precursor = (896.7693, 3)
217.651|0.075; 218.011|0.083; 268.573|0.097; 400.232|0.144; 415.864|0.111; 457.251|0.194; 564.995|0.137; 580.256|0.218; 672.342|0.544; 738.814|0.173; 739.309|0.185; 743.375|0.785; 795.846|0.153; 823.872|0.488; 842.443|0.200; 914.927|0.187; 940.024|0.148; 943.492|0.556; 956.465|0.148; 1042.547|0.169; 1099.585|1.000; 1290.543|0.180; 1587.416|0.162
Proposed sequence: SDPDHHIIEDMWLGVTVASQGPAGR
Certainty: probable, 90%
Monoisotopic mass: 2687.2762 Da
Share of listed intensity explained: 82%
Bonds covered: 11 of 24
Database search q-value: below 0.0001
Source protein: Integrin alpha-3 (Itga3, Q62470)
Position in protein: 112-136
Precursor neutral mass: 2687.286 Da
Stretches of unproven order: S1-D10, S19-Q20, P22-R25
Marked peaks: y4 at 400.232; y5 at 457.251; b10^2 at 580.256; y7 at 672.342; b12^2 at 738.814; b12^2 13C at 739.309; y8 at 743.375; b14^2 at 823.872; y9 at 842.443; b16-H2O^2 at 914.927; y10 at 943.492; y11 at 1042.547; y12 at 1099.585; b11 at 1290.543

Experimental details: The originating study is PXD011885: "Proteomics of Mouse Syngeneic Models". The material is from Mus musculus. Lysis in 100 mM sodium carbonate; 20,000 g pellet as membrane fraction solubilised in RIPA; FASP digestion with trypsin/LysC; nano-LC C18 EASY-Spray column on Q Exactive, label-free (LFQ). Sample details: strain: LLCsr; tumor type: lung cancer; extract: membrane-enriched fraction. Digestion was done with trypsin. How were the spectra acquired? On Q Exactive, using HCD.